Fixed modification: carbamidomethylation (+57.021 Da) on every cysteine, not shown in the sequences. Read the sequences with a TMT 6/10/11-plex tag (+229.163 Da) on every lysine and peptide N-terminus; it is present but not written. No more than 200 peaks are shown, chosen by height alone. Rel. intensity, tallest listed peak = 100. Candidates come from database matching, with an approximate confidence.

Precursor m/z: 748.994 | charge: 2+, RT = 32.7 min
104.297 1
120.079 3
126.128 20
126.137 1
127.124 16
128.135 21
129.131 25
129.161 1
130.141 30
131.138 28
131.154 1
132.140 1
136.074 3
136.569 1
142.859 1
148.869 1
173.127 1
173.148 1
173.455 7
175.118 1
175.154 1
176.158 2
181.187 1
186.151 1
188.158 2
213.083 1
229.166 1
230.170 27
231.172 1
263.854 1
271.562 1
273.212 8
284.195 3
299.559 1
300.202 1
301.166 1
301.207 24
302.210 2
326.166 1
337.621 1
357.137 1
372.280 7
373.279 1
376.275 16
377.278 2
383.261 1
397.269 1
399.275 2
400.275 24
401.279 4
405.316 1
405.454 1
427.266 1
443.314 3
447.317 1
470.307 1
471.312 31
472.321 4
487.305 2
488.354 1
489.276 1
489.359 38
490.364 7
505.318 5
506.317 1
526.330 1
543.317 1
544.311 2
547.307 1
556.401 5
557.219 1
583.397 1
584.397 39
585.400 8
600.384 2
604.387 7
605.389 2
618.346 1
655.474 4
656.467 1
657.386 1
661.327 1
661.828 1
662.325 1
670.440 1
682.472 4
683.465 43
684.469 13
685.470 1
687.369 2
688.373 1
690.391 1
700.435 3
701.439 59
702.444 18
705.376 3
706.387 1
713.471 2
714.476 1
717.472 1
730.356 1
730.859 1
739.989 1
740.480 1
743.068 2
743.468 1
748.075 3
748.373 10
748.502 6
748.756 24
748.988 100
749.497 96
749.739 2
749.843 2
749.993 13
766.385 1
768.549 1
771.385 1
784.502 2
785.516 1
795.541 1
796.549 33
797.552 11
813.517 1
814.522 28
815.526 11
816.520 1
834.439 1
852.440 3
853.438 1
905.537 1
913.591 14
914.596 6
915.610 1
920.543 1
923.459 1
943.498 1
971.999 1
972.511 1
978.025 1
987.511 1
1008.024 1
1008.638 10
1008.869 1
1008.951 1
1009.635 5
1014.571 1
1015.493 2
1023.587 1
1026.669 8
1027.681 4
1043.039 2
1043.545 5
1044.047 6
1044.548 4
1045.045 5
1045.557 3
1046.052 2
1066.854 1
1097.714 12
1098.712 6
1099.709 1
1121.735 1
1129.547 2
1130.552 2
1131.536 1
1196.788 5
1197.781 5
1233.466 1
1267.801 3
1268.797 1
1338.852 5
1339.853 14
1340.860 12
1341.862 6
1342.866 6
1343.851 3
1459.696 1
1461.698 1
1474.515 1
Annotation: 126.128 (reporter), 127.124 (reporter), 128.135 (reporter), 129.131 (reporter), 130.141 (reporter), 131.138 (reporter), 132.140 (reporter 13C), 230.170 (whole tag), 231.172 (whole tag 13C), 273.212 (a1), 284.195 (int(VAL)), 301.207 (b1), 302.210 (b1 13C), 372.280 (a2), 376.275 (y1), 377.278 (y1 13C), 400.275 (b2), 401.279 (b2 13C), 443.314 (a3), 471.312 (b3), 489.359 (y2), 490.364 (y2 13C), 556.401 (a4), 584.397 (b4), 585.400 (b4 13C), 604.387 (y3), 605.389 (y3 13C), 655.474 (a5), 683.465 (b5), 684.469 (b5 13C), 685.470 (b5 13C2), 701.439 (y4), 702.444 (y4 13C), 739.989 (parent-18^2), 740.480 (parent-17^2), 768.549 (a6), 796.549 (b6), 797.552 (b6 13C), 814.522 (y5), 815.526 (y5 13C), 913.591 (y6), 914.596 (y6 13C), 1026.669 (y7), 1027.681 (y7 13C), 1097.714 (y8), 1098.712 (y8 13C), 1099.709 (y8 13C2), 1196.788 (y9)
Candidate peptides:
1. AVALVLPN[+0.9840]LK	0.99
Mods: deamidation on N8 | Molecular formula: C65[13C]8H127N13[15N]2O17 | Calculated mass: 1495.9743 Da | Explained intensity: 58% | Bonds covered: 9 of 9 | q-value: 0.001 | Neutral mass: 1495.973 Da

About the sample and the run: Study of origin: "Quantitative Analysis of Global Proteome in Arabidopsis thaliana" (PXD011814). The sample was obtained from Arabidopsis thaliana. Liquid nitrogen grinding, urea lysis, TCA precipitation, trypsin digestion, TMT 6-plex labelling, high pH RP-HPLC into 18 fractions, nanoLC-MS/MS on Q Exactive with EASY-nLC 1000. The sample: material: seedling. Protease: trypsin. Instrument: Q Exactive, HCD.